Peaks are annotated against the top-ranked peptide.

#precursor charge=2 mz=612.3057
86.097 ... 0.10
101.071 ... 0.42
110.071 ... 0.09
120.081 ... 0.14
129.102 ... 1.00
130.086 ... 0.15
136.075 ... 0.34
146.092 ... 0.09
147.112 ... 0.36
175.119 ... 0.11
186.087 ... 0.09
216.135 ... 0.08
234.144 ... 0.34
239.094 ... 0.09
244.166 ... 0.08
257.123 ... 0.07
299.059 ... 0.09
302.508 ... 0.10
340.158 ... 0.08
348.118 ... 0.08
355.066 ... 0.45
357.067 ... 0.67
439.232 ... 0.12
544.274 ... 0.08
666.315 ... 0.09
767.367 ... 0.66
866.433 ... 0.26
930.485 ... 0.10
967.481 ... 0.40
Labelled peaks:
147.112 → y1
234.144 → y2
666.315 → y6
767.367 → y7
866.433 → y8
967.481 → y9
257.123 → b3
129.102 → y1-18
130.086 → y1-17
216.135 → y2-18
340.158 → b4-18
439.232 → b5-18
101.071 → a2
186.087 → internal-GQ
120.081 → F immonium
Match: AGQTVTNNGFSK (confident)
PTMs: none
Chemical formula: C51H82N16O19
Monoisotopic mass: 1222.5942 Da
Mass error: +2.1 ppm
Matched intensity: 63%
Cleavages seen: 6 of 11
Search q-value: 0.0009
Protein: Uncharacterized protein (A0A7M6UDT2)
Position in protein: 108-119

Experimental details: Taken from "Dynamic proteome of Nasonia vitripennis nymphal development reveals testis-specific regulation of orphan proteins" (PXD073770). The sample was prepared from Nasonia vitripennis. The proteins had been digested by trypsin. These spectra were measured on Q Exactive HF.